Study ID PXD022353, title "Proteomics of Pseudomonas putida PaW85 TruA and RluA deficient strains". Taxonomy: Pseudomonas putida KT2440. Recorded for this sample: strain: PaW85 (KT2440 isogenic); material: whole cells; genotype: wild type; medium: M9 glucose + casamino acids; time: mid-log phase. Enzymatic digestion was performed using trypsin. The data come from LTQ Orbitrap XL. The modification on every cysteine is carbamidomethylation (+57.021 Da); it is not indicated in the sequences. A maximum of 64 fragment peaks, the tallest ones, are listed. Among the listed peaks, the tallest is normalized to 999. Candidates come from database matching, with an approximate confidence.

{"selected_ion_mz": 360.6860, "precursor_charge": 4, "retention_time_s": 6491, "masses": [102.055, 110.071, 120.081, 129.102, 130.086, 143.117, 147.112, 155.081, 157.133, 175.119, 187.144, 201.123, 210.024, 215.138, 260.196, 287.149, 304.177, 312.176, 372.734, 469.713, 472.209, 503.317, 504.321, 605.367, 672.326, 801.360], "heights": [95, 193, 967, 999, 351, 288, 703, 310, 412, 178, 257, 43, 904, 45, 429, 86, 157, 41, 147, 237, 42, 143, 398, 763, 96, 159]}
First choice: ALGLFHESLCHR
Est. probability: 0.99
PTMs: only the fixed ones
Calculated mass: 1438.7140 Da
Precursor error: +0.7 ppm
Share of listed intensity explained: 29%
Bonds covered: 6 of 11
Precursor neutral mass: 1438.715 Da
Order taken from the database: A1-F5, S8-L9
Peak annotations: 120.08 imm. F; 157.13 a2; 469.71 y7++; 110.07 imm. H; 175.12 y1; 801.36 y6; 672.33 y5; 102.06 imm. E; 472.21 y3; 312.18 y2